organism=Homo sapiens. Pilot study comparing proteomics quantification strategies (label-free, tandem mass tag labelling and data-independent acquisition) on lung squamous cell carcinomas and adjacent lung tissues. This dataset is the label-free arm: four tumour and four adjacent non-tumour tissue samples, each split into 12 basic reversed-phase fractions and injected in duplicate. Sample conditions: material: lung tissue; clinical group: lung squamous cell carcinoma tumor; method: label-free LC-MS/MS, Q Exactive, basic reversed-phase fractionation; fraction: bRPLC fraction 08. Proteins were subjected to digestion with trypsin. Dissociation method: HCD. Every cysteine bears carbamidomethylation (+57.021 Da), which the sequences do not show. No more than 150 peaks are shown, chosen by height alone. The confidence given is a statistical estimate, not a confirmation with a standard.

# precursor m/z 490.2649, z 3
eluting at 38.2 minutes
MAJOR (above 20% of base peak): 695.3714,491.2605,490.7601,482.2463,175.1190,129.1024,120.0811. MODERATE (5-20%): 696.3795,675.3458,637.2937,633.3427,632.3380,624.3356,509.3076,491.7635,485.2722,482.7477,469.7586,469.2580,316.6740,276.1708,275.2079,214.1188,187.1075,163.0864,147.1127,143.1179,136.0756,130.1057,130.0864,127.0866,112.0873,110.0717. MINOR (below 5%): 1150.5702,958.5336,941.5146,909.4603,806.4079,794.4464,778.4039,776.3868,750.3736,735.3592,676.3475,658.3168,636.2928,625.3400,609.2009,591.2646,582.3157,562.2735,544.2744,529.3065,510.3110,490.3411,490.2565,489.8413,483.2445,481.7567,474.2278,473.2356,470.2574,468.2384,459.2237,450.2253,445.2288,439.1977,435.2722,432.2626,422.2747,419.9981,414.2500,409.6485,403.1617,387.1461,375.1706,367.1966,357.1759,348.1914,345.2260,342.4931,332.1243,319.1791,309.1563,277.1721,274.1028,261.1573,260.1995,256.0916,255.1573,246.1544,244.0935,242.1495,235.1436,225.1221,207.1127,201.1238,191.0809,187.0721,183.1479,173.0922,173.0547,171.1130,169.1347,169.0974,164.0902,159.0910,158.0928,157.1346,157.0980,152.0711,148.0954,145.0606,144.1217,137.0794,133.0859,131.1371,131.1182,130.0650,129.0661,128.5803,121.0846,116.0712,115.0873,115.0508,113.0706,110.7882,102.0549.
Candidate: [Carbamyl]-FKLQDVADSFKK - secure
Formula: C67H105N17O20; Monoisotopic mass: 1467.7722 Da; Error: +0.5 ppm
Peak labels: {"129.1024": "y1-H2O", "120.0811": "Imm-F", "695.3714": "y6", "147.1127": "y1", "624.3356": "y5", "163.0864": "a1", "675.3458": "b5", "130.0864": "y1-NH3", "275.2079": "y2", "509.3076": "y4", "696.3795": "y6+i", "485.2722": "int KLQD", "130.1057": "y1-H2O+i", "357.1759": "int LQD", "625.3400": "y5+i", "274.1028": "int ADS", "246.1544": "y4-H2O^2", "510.3110": "y4+i", "121.0846": "Imm-F+i", "676.3475": "b5+i", "255.1573": "y4^2", "794.4464": "y7", "348.1914": "y6^2", "319.1791": "b2", "432.2626": "b3", "256.0916": "int ADS-H2O", "909.4603": "y8", "422.2747": "y3", "658.3168": "b5-NH3", "191.0809": "b1", "414.2500": "b3-H2O", "164.0902": "a1+i"}